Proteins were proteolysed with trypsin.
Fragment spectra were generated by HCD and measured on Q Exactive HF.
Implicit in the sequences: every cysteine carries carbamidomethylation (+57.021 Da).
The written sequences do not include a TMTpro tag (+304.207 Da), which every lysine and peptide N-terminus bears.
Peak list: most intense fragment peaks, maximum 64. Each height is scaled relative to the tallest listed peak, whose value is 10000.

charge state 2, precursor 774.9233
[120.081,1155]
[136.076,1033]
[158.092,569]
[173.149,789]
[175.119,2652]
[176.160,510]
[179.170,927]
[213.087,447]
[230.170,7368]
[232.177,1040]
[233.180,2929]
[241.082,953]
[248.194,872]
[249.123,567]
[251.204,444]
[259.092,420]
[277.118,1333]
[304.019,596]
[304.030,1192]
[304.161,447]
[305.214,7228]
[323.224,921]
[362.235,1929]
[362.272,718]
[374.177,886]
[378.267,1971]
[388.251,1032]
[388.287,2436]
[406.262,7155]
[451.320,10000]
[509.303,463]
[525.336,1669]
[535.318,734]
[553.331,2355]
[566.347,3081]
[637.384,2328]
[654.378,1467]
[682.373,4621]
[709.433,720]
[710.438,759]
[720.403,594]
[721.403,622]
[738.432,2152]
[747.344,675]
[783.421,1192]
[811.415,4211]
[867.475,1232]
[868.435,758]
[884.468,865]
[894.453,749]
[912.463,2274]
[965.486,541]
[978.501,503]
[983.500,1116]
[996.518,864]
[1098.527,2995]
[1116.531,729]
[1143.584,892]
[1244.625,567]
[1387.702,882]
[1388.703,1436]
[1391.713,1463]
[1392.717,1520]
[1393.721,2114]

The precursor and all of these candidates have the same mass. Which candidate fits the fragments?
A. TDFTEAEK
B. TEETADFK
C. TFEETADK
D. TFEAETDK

C = TFEETADK. Matching the b and y ions to the spectrum gives 4 for A, 4 for B, 14 for C and 10 for D.

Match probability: 99%
Fragment ions:
- 451.32: y1
- 305.21: cleaved tag
- 406.26: b1
- 682.37: b3
- 811.42: b4
- 566.35: y2
- 1098.53: b7
- 553.33: b2
- 637.38: y3
- 912.46: b5
- 738.43: y4
- 378.27: a1
- 525.34: a2
- 654.38: a3
- 277.12: FE internal
- 867.48: y5
- 783.42: a4
- 120.08: imm F
- 983.50: b6
- 241.08: EE-18 internal
- 1143.58: y7
- 884.47: a5
- 996.52: y6
- 894.45: b5-18
- 535.32: b2-18
- 721.40: y4-17
- 249.12: FE-28 internal
- 965.49: b6-18
- 978.50: y6-18
- 259.09: EE internal